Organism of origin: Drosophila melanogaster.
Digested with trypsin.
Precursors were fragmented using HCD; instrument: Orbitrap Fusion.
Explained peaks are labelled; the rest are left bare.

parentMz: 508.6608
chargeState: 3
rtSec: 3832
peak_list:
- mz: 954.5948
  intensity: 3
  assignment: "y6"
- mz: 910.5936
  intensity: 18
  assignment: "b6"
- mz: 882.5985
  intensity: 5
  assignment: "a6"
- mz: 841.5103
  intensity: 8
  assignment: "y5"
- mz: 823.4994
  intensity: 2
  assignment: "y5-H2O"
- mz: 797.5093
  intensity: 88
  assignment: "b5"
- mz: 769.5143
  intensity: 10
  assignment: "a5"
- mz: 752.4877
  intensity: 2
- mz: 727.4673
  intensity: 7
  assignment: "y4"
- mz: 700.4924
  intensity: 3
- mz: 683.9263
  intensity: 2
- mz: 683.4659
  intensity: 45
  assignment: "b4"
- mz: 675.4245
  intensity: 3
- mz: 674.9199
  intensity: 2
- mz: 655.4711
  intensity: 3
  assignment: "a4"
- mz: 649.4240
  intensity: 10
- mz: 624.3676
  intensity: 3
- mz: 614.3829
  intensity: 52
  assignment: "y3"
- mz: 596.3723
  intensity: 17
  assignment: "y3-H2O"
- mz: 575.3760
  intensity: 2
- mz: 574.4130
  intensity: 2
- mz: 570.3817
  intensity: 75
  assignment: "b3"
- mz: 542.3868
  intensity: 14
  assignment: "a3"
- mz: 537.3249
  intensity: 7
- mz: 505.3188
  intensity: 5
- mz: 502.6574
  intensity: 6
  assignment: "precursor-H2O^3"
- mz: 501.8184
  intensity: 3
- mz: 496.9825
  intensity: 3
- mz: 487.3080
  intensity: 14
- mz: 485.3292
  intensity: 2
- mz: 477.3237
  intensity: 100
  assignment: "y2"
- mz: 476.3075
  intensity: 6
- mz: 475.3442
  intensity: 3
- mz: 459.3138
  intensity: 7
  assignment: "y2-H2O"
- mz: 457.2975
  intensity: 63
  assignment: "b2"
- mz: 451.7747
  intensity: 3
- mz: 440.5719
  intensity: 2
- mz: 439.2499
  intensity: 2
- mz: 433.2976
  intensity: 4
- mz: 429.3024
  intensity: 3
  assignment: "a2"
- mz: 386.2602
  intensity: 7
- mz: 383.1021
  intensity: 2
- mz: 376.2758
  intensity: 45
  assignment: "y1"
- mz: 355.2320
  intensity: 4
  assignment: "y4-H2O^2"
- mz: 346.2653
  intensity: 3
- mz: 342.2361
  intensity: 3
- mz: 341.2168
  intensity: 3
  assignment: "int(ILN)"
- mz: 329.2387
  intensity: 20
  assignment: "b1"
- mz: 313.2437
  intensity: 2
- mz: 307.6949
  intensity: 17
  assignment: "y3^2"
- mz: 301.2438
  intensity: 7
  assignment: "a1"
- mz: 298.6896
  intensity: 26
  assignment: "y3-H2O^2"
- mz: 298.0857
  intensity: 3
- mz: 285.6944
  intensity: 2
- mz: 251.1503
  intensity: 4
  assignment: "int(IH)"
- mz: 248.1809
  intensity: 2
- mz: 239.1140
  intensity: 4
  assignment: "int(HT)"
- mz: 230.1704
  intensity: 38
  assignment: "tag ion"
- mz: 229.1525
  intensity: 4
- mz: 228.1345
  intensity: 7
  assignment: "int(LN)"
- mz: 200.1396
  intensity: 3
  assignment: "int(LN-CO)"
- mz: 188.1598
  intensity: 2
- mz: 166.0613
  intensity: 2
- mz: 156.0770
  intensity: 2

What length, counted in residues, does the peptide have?
It contains 9 residues.

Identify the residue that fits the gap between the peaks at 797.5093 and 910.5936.
Spacing 113.0843 -> leucine or isoleucine (L/I), residue mass 113.0841.

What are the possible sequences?
(+229.16)-VQILNIHTK(+229.16)
Estimated confidence: near certain
Not ruled out: none

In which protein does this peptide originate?
Vesicle-fusing ATPase 1 (comt, P46461), residues 404 to 412; number of other genes with the same peptide: 1.

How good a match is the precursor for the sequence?
The m/z should be 508.6606 in theory, so the error is +0.3 ppm.

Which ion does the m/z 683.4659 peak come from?
Ion b4 is the peak at m/z 683.4659: the first 4 residues (VQIL), charge 1+.

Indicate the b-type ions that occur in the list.
b1, b2, b3, b4, b5 and b6.